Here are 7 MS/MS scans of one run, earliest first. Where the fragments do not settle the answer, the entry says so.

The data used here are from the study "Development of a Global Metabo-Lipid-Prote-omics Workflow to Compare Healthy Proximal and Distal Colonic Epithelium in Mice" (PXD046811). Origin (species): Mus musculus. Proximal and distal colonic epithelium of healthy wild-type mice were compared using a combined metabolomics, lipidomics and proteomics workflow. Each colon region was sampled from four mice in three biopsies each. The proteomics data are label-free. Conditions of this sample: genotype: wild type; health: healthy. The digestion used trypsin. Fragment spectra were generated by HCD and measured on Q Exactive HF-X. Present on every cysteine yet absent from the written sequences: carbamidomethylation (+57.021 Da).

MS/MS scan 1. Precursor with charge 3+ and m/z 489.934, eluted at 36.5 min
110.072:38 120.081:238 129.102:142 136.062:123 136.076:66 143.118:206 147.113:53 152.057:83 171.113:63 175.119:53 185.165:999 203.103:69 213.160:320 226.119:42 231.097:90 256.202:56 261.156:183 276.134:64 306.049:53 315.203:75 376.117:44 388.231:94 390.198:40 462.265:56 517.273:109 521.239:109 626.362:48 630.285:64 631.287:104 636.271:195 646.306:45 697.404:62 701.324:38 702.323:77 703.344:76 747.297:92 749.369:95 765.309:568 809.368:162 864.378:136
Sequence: ANKRPTPWEAAAR
Posterior probability: 90%
Other candidates: nothing close
Chemical formula: C64H102N22O18; Protein's organism: Mus musculus; Order taken from the database: A1-P7
Identified fragments: y(1) 175.119 | y(4) 388.231 | y(5) 517.273 | y(6) 703.344

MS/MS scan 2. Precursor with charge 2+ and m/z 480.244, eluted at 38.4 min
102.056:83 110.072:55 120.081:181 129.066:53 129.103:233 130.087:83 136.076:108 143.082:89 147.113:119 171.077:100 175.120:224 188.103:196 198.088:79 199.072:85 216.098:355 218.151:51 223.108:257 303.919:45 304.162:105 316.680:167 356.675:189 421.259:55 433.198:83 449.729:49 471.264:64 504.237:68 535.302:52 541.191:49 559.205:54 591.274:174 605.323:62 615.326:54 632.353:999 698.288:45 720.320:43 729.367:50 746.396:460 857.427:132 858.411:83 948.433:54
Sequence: TLPGSAEER
Posterior probability: 90%
Other candidates: nothing close
Chemical formula: C39H66N12O16; Protein's organism: Mus musculus; Order taken from the database: T1-G4
Identified fragments: E immonium 102.056 | y(1) 175.120 | y(2) 304.162 | y(3) 433.198 | y(4) 504.237 | y(5) 591.274

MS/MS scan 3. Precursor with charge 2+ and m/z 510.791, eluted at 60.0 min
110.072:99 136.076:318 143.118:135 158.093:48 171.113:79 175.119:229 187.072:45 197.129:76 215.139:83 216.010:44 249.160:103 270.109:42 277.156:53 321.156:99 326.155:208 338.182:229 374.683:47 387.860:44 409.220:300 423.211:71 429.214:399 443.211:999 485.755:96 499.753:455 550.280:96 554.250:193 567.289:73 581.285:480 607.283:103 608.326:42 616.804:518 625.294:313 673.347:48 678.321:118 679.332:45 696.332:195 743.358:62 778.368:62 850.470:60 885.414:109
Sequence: AVELYIQGK
Posterior probability: 45%
Other candidates: nothing close
Identified fragments: Y immonium 136.076 | a(2) 143.118 | b(2) 171.113 | y(7) 850.470
Probably co-isolated: RHEMPPHIYAIADTAYR (4+, m/z 511.01): y(1) 175.119 | y(2) 338.182 | y(3) 409.220 | b(3) 423.211 | b(4) 554.250 | y(5) 625.294 | y(6) 696.332 | b(7) 885.414

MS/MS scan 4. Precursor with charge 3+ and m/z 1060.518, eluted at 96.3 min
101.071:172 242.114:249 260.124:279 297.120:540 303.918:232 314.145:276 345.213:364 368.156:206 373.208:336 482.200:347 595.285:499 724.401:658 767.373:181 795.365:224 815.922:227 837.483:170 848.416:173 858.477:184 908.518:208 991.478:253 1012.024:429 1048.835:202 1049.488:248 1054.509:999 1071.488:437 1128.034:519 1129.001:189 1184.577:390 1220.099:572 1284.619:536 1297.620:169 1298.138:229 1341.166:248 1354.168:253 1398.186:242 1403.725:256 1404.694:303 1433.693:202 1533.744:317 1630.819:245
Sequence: QGQANLEALLCGGTHGPCSQEILAQREEL
Posterior probability: 90%
Other candidates: nothing close
Chemical formula: C131H215N41O47S2; Protein's organism: Mus musculus; Order taken from the database: Q1-Q3, G12-I22, L23-L29
Identified fragments: a(1) 101.071 | b(3)-NH3 297.120 | b(3) 314.145 | b(4)-NH3 368.156 | b(5)-NH3 482.200 | b(6)-NH3 595.285 | b(15)-NH3++ 767.373 | b(8)-NH3 795.365 | y(7) 858.477 | y(18)++ 991.478 | p-H2O+++ 1054.509 | y(19)++ 1071.488 | y(20)++ 1128.034 | y(21)++ 1184.577 | y(22)++ 1220.099 | y(23)++ 1284.619 | y(24)++ 1341.166 | y(25)++ 1398.186 | y(26)++ 1433.693

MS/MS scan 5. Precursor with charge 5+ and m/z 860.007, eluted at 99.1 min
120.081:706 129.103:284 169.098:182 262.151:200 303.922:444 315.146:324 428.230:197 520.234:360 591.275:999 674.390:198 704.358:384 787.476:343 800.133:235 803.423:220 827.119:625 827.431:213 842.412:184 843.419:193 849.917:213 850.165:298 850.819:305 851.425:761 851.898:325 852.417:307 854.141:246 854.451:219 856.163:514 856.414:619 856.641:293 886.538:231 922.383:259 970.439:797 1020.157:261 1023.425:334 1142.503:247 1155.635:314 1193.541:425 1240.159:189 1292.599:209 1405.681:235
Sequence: KTFPSLLVACDVCLCPYTSHGHCGLLSENGAFLAEESR
Posterior probability: 60%
Other candidates: nothing close
Identified fragments: F immonium 120.081 | y(2) 262.151 | y(4) 520.234 | y(5) 591.275 | b(6) 674.390 | y(6) 704.358 | b(7) 787.476 | y(7) 851.425 | p-H2O^5 856.414 | b(8) 886.538

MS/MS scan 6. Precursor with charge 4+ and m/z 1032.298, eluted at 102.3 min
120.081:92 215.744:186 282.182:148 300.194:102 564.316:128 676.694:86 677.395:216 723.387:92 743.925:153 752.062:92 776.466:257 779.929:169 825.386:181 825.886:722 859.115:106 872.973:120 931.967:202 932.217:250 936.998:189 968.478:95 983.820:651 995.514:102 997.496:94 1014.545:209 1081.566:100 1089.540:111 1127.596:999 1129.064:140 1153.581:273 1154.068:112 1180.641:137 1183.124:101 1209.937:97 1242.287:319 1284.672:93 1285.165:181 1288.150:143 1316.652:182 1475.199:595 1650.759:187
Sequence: EILHAIGKIPEDEIWQPEPESLDVPARPITSTFLER
Posterior probability: 60%
Other candidates: nothing close
Identified fragments: F immonium 120.081 | b(5) 564.316 | y(18)+++ 676.694 | b(6) 677.395 | b(13)++ 723.387 | y(13)++ 743.925 | y(20)+++ 752.062 | b(14)++ 779.929 | b(15)++ 872.973 | b(16)++ 936.998 | y(18)++ 1014.545 | y(20)++ 1127.596 | y(22)++ 1284.672 | y(22)++ iso1 1285.165

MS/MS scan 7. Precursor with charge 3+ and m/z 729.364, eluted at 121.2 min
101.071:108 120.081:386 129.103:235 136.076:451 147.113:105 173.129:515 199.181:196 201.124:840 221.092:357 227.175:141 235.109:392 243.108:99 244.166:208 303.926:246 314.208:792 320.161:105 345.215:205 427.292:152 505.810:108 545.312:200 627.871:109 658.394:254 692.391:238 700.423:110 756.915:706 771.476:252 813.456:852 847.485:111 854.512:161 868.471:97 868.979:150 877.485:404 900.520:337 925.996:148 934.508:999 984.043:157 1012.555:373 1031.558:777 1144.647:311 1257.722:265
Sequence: DFQGKPNFEEFFEILTPK
Posterior probability: 90%
Other candidates: nothing close
Chemical formula: C104H148N22O30; Protein's organism: Mus musculus; Order taken from the database: D1-F11, E13-L15
Identified fragments: Q immonium 101.071 | F immonium 120.081 | y(1)-H2O 129.103 | y(1) 147.113 | a(2) 235.109 | y(2) 244.166 | y(3) 345.215 | y(6) 700.423 | y(7) 847.485
Probably co-isolated: TVLIMELINNVAK (2+, m/z 729.42): b(2) 201.124 | b(3) 314.208 | b(4) 427.292 | y(7) 771.476 | y(8) 900.520 | y(9) 1031.558 | y(10) 1144.647 | y(11) 1257.722